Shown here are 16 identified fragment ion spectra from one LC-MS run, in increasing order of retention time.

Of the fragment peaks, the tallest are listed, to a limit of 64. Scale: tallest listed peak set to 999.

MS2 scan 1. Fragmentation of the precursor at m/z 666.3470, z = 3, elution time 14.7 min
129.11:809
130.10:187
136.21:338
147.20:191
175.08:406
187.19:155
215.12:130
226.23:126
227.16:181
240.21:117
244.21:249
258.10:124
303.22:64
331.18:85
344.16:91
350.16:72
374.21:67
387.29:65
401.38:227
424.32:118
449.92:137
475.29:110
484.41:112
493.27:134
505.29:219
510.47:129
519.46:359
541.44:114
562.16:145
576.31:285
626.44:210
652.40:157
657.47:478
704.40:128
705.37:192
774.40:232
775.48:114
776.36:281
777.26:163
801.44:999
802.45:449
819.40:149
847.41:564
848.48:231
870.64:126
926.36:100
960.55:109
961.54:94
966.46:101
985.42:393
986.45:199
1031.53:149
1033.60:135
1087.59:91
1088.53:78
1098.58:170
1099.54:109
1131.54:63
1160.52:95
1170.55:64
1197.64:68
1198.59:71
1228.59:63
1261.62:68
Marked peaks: 175.08 y1 +R, 505.29 y4 +SKD, 576.31 y5 +A, 705.37 y6 +E, 776.36 y7 +A, 847.41 y8 +A, 424.32 y8(2+), 960.55 y9 +L, 1031.53 y10 +A, 1160.52 y11 +E, 1261.62 y12 +T, 870.64 y16(2+), 258.10 b2 +KE, 966.46 b8, 519.46 b9(2+) +A, 240.21 b2-H2O, 819.40 b7-H2O, 510.47 b9-H2O(2+), 777.26 y7 isotope, 848.48 y8 isotope
Top hit: KELEVHTEALAAEASKDR
ID confidence: 0.99
Modifications: none
Calculated mass: 1996.0225 Da
Explained intensity: 33%
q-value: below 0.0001
Protein match: Serine/threonine-protein kinase MRCK alpha (CDC42BPA, Q5VT25)
Location: 629-646

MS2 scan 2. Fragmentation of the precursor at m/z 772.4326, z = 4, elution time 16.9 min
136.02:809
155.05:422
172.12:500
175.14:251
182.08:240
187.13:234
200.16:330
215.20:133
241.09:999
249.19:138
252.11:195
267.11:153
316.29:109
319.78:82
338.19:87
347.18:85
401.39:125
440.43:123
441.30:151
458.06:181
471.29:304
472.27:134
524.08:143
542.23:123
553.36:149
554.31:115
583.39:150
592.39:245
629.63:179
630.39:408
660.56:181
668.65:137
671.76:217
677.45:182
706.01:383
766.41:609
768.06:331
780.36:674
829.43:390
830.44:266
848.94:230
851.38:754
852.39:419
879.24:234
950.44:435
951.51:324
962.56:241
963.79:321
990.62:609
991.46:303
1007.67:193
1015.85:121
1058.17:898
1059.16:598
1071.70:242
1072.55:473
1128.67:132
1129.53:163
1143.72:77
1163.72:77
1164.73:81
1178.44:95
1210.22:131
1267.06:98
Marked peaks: 1072.55 y9, 706.01 y12(2+) +KPI, 1128.67 y19(2+), 200.16 b2 +AK, 136.02 b3(2+) +A, 441.30 b5 +LG, 182.08 b2-H2O, 172.12 a2, 768.06 prec-H2O(4+)
Top hit: AKALGATDCLNPRDLHKPIQEVIIELTK
ID confidence: 0.90
Protein match: All-trans-retinol dehydrogenase [NAD(+)] ADH4 (ADH4, P08319)
Location: 238-265

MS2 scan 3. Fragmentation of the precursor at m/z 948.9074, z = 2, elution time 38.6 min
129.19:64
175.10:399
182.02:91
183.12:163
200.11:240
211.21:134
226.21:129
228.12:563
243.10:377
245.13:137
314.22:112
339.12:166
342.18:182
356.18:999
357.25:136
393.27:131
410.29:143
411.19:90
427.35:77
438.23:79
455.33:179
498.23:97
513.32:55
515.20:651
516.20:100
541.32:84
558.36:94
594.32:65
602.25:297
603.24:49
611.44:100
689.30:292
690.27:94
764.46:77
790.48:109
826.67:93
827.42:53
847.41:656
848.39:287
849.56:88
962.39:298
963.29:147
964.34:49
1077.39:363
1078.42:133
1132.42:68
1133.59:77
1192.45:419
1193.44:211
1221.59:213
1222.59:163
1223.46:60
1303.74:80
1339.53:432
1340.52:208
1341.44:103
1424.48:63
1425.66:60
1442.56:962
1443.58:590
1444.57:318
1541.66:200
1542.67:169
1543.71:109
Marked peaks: 175.10 y1 +R, 515.20 y4 +PQD, 602.25 y5 +S, 689.30 y6 +S, 790.48 y7 +T, 847.41 y8 +G, 962.39 y9 +D, 1077.39 y10 +D, 1192.45 y11 +D, 1339.53 y12 +F, 1442.56 y13 +C, 1541.66 y14 +V, 228.12 b2 +LN, 356.18 b3 +Q, 455.33 b4 +V, 558.36 b5 +C, 498.23 y4-NH3, 1424.48 y13-H2O, 211.21 b2-NH3, 339.12 b3-NH3, 438.23 b4-NH3, 541.32 b5-NH3, 200.11 a2, 427.35 a4, 357.25 b3 isotope, 516.20 y4 isotope, 603.24 y5 isotope, 690.27 y6 isotope, 848.39 y8 isotope, 963.29 y9 isotope, 1078.42 y10 isotope, 1193.44 y11 isotope, 1340.52 y12 isotope, 1425.66 y13-H2O isotope, 1443.58 y13 isotope, 1542.67 y14 isotope
Top hit: LNQVCFDDDGTSSPQDR
ID confidence: 0.90
Protein match: Nuclear pore complex protein Nup93 (NUP93, Q8N1F7)
Location: 418-434

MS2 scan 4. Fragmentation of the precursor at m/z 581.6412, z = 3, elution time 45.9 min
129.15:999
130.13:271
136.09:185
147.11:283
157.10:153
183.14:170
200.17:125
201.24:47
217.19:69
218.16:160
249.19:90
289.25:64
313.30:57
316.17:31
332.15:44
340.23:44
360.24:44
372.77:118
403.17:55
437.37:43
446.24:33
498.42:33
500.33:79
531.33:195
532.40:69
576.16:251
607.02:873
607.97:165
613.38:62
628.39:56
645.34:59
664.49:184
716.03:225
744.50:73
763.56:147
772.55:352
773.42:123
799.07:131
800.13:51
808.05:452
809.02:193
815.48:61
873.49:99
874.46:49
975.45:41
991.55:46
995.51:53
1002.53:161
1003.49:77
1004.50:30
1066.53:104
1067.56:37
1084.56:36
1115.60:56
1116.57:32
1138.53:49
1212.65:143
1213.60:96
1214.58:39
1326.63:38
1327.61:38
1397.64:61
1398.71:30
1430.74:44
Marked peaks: 147.11 y1 +K, 218.16 y2 +A, 289.25 y3 +A, 360.24 y4 +A, 645.34 y6 +RE, 744.50 y7 +V, 873.49 y8 +E, 437.37 y8(2+), 1002.53 y9 +E, 1115.60 y10 +L, 1212.65 y11 +P, 607.02 y11(2+), 1327.61 y12 +D, 664.49 y12(2+), 1430.74 y13 +C, 716.03 y13(2+), 772.55 y14(2+) +L, 808.05 y15(2+) +A, 200.17 b2 +KA, 313.30 b3 +L, 157.10 b3(2+), 531.33 b5 +CD, 500.33 b9(2+), 129.15 y1-H2O, 183.14 b2-NH3, 372.77 y7(2+) or y10(3+), 763.56 b14(2+) or y14-H2O(2+), 799.07 b15(2+) or y15-H2O(2+), 532.40 b5 isotope, 874.46 y8 isotope, 1003.49 y9 isotope, 1116.57 y10 isotope, 1213.60 y11 isotope
Top hit: KALCDPLEEVREAAAK
ID confidence: 0.90
Protein match: Stalled ribosome sensor GCN1 (GCN1, Q92616)
Location: 2012-2027

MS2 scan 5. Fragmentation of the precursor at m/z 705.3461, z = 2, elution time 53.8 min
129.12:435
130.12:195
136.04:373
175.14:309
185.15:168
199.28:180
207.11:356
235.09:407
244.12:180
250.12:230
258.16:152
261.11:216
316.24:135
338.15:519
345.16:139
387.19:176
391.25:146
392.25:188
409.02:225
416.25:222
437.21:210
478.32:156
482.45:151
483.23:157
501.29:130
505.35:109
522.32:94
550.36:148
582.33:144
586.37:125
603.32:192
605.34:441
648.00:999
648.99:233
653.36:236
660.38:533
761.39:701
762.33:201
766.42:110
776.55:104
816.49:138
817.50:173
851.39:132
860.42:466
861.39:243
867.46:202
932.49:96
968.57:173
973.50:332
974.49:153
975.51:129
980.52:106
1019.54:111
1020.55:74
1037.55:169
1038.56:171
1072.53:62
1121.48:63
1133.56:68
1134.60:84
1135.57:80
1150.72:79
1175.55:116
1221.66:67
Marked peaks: 261.11 y3 +GGK, 392.25 y4 +M, 603.32 y6 +PN, 660.38 y7 +G, 761.39 y8 +T, 860.42 y9 +V, 973.50 y10 +L, 1072.53 y11 +V, 1175.55 y12 +C, 235.09 b2 +AY, 338.15 b3 +C, 437.21 b4 +V, 550.36 b5 +L, 129.12 y1-H2O, 244.12 y3-NH3, 586.37 y6-NH3, 207.11 a2, 522.32 a5, 1121.48 a11, 136.04 immonium Y, 762.33 y8 isotope, 861.39 y9 isotope, 974.49 y10 isotope
Top hit: AYCVLVTGPNMGGK
ID confidence: 0.90
Protein match: DNA mismatch repair protein Msh6 (MSH6, P52701)
Location: 1127-1140

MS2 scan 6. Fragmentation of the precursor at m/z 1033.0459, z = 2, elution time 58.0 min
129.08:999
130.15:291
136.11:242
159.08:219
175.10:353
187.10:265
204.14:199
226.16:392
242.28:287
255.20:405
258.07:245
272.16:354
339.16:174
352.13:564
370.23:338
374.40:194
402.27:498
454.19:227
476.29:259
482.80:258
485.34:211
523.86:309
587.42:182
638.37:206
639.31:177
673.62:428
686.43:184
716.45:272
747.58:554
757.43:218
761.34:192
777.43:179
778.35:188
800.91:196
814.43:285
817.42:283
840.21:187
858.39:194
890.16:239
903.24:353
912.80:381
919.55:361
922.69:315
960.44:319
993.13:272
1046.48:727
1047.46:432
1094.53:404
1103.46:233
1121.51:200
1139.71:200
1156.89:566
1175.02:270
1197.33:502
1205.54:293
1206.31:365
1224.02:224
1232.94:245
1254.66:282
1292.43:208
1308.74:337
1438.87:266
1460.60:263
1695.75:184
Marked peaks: 476.29 y4, 747.58 y6 +RD, 1094.53 y9 +SFI, 1308.74 y11 +TL, 1695.75 y14 +EEE, 912.80 y15(2+) +Q, 242.28 b2 +LK, 370.23 b3 +Q, 757.43 b6 +EEE, 858.39 b7 +T, 1205.54 b10 +LSF, 129.08 y1-H2O, 258.07 y2-H2O, 352.13 b3-H2O
Top hit: LKQEEETLSFIRDSLEK
ID confidence: 0.99
Modifications: none
Calculated mass: 2064.0739 Da
Explained intensity: 27%
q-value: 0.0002
Protein match: Exocyst complex component 7 (EXOC7, Q9UPT5)
Location: 18-34

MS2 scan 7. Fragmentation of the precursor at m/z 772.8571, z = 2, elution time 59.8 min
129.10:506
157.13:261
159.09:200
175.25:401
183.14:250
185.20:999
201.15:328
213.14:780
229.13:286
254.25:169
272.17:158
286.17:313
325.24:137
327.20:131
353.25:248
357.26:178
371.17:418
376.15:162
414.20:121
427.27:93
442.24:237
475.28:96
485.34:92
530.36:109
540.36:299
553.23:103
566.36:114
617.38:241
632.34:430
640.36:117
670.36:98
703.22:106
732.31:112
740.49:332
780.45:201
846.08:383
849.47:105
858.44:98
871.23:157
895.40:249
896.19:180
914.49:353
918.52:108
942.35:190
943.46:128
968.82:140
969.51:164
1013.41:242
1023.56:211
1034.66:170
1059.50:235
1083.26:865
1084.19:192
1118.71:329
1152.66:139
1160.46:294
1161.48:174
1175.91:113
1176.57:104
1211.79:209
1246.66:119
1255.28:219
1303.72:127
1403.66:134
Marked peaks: 553.23 y5, 640.36 y6 +S, 871.23 y8 +CQ, 942.35 y9 +A, 1013.41 y10 +A, 1160.46 y11 +F, 229.13 b2 +ID, 286.17 b3 +G, 129.10 y1-H2O, 201.15 a2, 357.26 a4, 943.46 y9 isotope, 1161.48 y11 isotope
Top hit: IDGVFAACQSGSFDK
ID confidence: 0.90
Protein match: Replication factor C subunit 4 (RFC4, P35249)
Location: 274-288

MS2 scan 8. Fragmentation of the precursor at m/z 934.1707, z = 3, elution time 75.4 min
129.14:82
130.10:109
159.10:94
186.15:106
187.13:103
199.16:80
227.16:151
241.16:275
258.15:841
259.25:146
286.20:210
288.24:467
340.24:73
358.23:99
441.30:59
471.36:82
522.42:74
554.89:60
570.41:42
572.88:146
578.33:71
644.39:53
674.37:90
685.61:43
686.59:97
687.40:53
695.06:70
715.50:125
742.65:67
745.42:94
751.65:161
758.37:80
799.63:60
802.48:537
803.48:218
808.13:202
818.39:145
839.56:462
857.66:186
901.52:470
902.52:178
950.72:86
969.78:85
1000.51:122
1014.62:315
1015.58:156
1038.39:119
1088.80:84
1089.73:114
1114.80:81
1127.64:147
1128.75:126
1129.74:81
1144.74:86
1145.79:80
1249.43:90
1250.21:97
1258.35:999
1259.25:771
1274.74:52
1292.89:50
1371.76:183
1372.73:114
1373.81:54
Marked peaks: 288.24 y2 +LR, 644.39 y5 +QID, 745.42 y6 +T, 802.48 y7 +G, 901.52 y8 +V, 1014.62 y9 +L, 1127.64 y10 +L, 1274.74 y11 +F, 1371.76 y12 +P, 686.59 y12(2+), 969.78 y17(2+), 1038.39 y18(2+) +H, 1088.80 y19(2+) +T, 1258.35 y22(2+) +PEI, 839.56 y22(3+), 286.20 b2 +WV, 1000.51 b8, 715.50 b12(2+), 950.72 b16(2+), 1249.43 y22-H2O(2+), 258.15 a2, 159.10 immonium W, 803.48 y7 isotope, 902.52 y8 isotope, 1015.58 y9 isotope, 1128.75 y10 isotope, 1372.73 y12 isotope
Top hit: WVPEITHHCPKTPFLLVGTQIDLR
ID confidence: 0.90
Protein match: Cell division control protein 42 homolog (CDC42, P60953)
Location: 97-120

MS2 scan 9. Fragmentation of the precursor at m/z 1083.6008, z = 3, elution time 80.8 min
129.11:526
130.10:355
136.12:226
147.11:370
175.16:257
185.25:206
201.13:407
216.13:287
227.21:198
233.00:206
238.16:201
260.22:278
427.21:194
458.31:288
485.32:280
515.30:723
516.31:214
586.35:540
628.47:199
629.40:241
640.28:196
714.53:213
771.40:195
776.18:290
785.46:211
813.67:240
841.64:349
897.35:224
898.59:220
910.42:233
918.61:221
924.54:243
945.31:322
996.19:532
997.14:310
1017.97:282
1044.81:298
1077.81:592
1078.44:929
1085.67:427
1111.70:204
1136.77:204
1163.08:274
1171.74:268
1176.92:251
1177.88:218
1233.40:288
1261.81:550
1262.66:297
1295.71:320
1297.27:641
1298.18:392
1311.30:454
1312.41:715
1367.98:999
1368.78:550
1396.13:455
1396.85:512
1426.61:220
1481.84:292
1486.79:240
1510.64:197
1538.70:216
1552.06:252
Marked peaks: 147.11 y1 +K, 260.22 y2 +I, 458.31 y4 +PT, 515.30 y5 +G, 628.47 y6 +L, 897.35 y9 +LGV, 1163.08 y21(2+), 227.21 b2 +IL, 924.54 b8, 910.42 b15(2+), 1017.97 b17(2+) +SE, 1176.92 b20(2+) +MGE, 1233.40 b21(2+) +L, 1261.81 b22(2+) +G, 841.64 b22(3+), 1311.30 b23(2+) +V, 1367.98 b24(2+) +L, 1396.13 b25(2+) +G, 1552.06 b28(2+) +PTI, 129.11 y1-H2O, 1486.79 b27-NH3(2+) or b27-H2O(2+), 1077.81 prec-H2O(3+), 516.31 y5 isotope
Top hit: ILLANRNEVFHREIISEMGELGVLGPTIK
ID confidence: 0.90
Modifications: none
Calculated mass: 3247.7751 Da
Explained intensity: 39%
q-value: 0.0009
Protein match: Glutaryl-CoA dehydrogenase, mitochondrial (GCDH, Q92947)
Location: 83-111

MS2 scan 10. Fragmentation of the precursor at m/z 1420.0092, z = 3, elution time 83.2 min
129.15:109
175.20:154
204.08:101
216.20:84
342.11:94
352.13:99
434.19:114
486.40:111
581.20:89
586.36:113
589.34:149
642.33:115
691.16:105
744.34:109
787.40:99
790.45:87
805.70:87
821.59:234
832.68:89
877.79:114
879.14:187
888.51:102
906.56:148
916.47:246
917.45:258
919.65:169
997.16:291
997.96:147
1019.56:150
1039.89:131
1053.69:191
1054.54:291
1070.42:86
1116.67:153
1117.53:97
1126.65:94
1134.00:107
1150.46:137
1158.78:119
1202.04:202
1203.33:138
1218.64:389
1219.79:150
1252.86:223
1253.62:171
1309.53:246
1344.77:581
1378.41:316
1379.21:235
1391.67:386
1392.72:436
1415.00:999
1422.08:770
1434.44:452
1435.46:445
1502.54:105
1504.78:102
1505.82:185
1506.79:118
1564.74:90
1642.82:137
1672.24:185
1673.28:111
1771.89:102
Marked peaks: 175.20 y1 +R, 434.19 y3 +QM, 691.16 y5 +QE, 790.45 y6 +V, 1019.56 y9 +TGA, 1150.46 y10 +M, 1391.67 y13 +GLA, 1134.00 y23(2+), 1202.04 y24(2+) +H, 1252.86 y25(2+) +T, 1309.53 y26(2+) +L, 1672.24 y32(2+), 486.40 b4, 787.40 b7 +MIG, 916.47 b8 +E, 1504.78 b13, 821.59 b14(2+) +H, 997.16 b17(2+) +LTH, 1053.69 b18(2+) +I, 1218.64 b22(2+), 1434.44 b27(2+), 1126.65 b10-H2O, 589.34 a5, 888.51 a8, 1116.67 b20-H2O(2+) or a10
Top hit: IDRTMIGEPMNFVHLTHIGSGEMGAGDGLAMTGAVQEQMR
ID confidence: 0.90
Modifications: none
Calculated mass: 4256.9898 Da
Explained intensity: 37%
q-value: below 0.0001
Protein match: CDC42 small effector protein 1 (CDC42SE1, Q9NRR8)
Location: 25-64

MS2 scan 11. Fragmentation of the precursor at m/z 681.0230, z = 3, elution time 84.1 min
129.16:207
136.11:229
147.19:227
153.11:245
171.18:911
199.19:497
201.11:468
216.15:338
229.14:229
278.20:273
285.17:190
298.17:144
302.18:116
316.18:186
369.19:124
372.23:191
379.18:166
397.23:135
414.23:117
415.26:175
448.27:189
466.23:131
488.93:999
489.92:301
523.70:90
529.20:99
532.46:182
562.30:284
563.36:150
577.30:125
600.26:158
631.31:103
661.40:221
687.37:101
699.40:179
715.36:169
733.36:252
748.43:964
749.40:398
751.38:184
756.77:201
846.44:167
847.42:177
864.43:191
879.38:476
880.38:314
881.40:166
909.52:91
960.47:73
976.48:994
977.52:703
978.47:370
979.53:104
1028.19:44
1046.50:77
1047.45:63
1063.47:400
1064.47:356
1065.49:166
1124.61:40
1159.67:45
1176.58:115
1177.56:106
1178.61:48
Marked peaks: 147.19 y1 +K, 216.15 y4(2+) +GKV, 847.42 y16(2+), 562.30 b5, 748.43 b7 +SV, 976.48 b9 +DI, 488.93 b9(2+), 1063.47 b10 +S, 532.46 b10(2+), 129.16 y1-H2O, 229.14 y2-NH3, 960.47 y9-H2O, 631.31 b6-H2O or y6, 136.11 immonium Y
Top hit: SYPDVSVDISM[+15.9949]LSSLGKVK
ID confidence: 0.95
Modifications: oxidation on M11
Calculated mass: 2040.0449 Da
Explained intensity: 34%
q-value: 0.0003
Protein match: Bromodomain-containing protein 9 (BRD9, Q9H8M2)
Location: 494-512

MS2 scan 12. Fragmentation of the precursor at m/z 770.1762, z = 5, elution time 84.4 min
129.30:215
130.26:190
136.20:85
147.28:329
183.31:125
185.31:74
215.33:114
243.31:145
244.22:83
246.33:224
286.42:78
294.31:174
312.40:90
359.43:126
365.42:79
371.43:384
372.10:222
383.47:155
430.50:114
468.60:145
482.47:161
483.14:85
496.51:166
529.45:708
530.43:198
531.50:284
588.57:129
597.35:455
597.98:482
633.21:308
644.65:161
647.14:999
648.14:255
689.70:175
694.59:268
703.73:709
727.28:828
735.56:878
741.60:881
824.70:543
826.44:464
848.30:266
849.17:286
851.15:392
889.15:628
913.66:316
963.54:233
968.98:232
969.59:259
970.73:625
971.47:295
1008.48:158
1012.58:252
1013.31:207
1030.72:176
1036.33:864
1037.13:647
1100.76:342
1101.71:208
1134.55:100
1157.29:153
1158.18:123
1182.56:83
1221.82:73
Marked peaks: 147.28 y1 +K, 246.33 y2 +V, 359.43 y3 +L, 430.50 y4 +A, 531.50 y5 +T, 644.65 y6 +L, 741.60 y7 +P, 371.43 y7(2+), 970.73 y17(2+), 1036.33 y18(2+) +M, 1100.76 y19(2+) +E, 1157.29 y20(2+) +L, 1221.82 y21(2+) +E, 529.45 b4, 727.28 b6 +PT, 826.44 b7 +V, 963.54 b8 +H, 482.47 b8(2+), 597.35 b10(2+) +DD, 647.14 b11(2+) +V, 703.73 b12(2+) +L, 824.70 b14(2+) +EL, 889.15 b15(2+) +E, 129.30 y1-H2O, 588.57 y11(2+) or b10-H2O(2+), 530.43 b4 isotope
Top hit: EQRDPTVHDDVLELEMDELNRHECMAPLTALVK
ID confidence: 0.90
Protein match: DNA-dependent protein kinase catalytic subunit (PRKDC, P78527)
Location: 2070-2102

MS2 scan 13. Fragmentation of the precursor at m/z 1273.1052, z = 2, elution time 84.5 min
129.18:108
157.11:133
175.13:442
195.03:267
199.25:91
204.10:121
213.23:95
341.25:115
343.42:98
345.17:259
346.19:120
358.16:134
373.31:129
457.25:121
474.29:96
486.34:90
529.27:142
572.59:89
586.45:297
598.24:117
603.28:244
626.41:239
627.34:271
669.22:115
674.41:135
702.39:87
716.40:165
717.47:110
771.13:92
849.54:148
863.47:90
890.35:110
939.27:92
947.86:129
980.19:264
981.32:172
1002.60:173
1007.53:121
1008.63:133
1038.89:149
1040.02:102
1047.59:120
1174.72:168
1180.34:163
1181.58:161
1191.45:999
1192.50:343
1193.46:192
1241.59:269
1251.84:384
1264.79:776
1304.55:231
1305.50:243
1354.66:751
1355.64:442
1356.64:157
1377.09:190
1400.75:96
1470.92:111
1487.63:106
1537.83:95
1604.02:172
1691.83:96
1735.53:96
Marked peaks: 175.13 y1 +R, 345.17 y3 +GL, 716.40 y6 +LEE, 1047.59 y9 +TTE, 1241.59 y11 +PP, 1354.66 y12 +L, 674.41 b5, 890.35 b7 +CL, 1191.45 b10 +GED, 1304.55 b11 +L, 157.11 y1-H2O, 129.18 a1, 457.25 y4-NH3 or b3-NH3, 474.29 y4 or b3, 603.28 y5 or b4, 1192.50 b10 isotope, 1355.64 y12 isotope
Top hit: RWMEACLGEDLPPTTELEEGLR
ID confidence: 0.90
Protein match: Ras GTPase-activating-like protein IQGAP1 (IQGAP1, P46940)
Location: 52-73

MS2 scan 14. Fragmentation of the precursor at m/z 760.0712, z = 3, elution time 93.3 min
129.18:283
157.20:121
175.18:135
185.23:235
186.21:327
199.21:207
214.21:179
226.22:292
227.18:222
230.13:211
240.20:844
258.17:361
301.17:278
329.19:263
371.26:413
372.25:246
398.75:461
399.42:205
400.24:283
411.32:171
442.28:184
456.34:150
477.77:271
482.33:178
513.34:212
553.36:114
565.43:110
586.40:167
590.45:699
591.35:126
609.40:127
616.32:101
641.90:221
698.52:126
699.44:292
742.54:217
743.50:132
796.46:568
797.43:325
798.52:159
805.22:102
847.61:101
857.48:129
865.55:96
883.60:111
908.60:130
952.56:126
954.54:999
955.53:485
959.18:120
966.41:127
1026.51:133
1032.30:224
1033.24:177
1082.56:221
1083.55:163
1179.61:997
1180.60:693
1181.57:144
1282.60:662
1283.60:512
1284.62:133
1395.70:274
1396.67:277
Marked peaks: 175.18 y1 +R, 411.32 y3 +HV, 482.33 y4 +A, 742.54 y6 +FL, 857.48 y7 +D, 954.54 y8 +P, 477.77 y8(2+), 513.34 y9(2+) +A, 1082.56 y10 +G, 1179.61 y11 +P, 590.45 y11(2+), 1282.60 y12 +C, 641.90 y12(2+), 1395.70 y13 +I, 698.52 y13(2+), 805.22 y15(2+) +NV, 258.17 b3 +GTV, 371.26 b4 +L, 186.21 b4(2+), 883.60 b9, 157.20 y1-H2O, 240.20 b3-H2O, 865.55 b9-H2O, 230.13 a3, 456.34 a5, 743.50 y6 isotope, 955.53 y8 isotope, 1083.55 y10 isotope, 1180.60 y11 isotope, 1283.60 y12 isotope, 1396.67 y13 isotope
Top hit: GTVLLADNVICPGAPDFLAHVR
ID confidence: 0.90
Protein match: Catechol O-methyltransferase (COMT, P21964)
Location: 213-234

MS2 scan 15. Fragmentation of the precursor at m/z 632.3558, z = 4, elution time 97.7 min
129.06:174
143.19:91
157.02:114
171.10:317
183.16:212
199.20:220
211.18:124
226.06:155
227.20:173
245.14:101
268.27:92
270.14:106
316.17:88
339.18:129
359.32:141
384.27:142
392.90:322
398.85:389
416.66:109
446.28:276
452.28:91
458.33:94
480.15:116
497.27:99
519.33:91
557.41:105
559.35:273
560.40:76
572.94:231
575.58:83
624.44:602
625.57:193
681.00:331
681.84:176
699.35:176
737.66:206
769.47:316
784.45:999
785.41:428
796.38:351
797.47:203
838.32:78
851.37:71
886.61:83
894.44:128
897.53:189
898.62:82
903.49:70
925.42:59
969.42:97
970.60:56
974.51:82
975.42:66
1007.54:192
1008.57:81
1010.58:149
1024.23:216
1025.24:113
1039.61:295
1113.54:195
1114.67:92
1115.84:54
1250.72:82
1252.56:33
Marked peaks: 359.32 y3 +SPR, 446.28 y4 +S, 559.35 y5 +L, 784.45 y7 +PQ, 392.90 y7(2+), 897.53 y8 +L, 1010.58 y9 +L, 1113.54 y10 +C, 557.41 y10(2+), 1250.72 y11 +H, 886.61 y16(2+), 1024.23 y19(2+) +GAF, 171.10 b2 +LG, 270.14 b3 +V, 519.33 b6-H2O, 143.19 a2, 560.40 y5 isotope, 785.41 y7 isotope, 898.62 y8 isotope, 1114.67 y10 isotope
Top hit: LGVPLGAFHASLLHCLLPQLSSPR
ID confidence: 0.90
Protein match: Cullin-associated NEDD8-dissociated protein 2 (CAND2, O75155)
Location: 165-188

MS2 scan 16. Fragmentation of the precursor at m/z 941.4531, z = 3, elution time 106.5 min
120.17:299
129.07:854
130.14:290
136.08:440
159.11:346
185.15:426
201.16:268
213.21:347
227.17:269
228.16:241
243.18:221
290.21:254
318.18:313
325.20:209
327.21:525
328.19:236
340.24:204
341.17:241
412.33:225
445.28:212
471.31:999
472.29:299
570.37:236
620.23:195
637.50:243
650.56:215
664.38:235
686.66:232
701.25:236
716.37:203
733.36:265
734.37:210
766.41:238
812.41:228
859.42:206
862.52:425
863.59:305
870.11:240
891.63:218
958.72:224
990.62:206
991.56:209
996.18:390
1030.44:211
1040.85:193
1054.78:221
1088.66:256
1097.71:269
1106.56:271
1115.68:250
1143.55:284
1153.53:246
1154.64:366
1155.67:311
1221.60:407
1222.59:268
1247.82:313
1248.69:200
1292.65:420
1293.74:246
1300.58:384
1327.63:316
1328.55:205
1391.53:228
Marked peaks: 471.31 y4, 570.37 y5 +V, 733.36 y6 +Y, 862.52 y7 +E, 1106.56 y9 +ML, 1221.60 y10 +D, 1292.65 y11 +A, 870.11 y15(2+), 318.18 b2 +MW, 1300.58 b10, 129.07 y1-H2O, 1088.66 y9-H2O, 990.62 y17-H2O(2+), 290.21 a2, 716.37 b11(2+) or y6-NH3, 136.08 immonium Y, 159.11 immonium W, 472.29 y4 isotope, 1222.59 y10 isotope, 1293.74 y11 isotope
Top hit: MWSYKEQMCLMVADMLEYVPVKK
ID confidence: 0.90
Protein match: Nuclear pore complex protein Nup160 (NUP160, Q12769)
Location: 310-332

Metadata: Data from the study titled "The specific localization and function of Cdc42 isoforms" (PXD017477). Sample: Homo sapiens. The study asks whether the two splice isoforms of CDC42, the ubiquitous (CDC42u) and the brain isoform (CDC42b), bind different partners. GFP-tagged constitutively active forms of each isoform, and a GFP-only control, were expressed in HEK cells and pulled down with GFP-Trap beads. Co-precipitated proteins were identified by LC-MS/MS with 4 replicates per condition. Conditions of this sample: strain: HEK; material: cell lysate; extract: GFP-Trap immunoprecipitation, on-bead trypsin/LysC digest; time: 2 days after transfection. The proteins had been digested by trypsin. Recorded with HCD fragmentation (instrument: Orbitrap Fusion). Fragment tolerance: 0.5 m/z.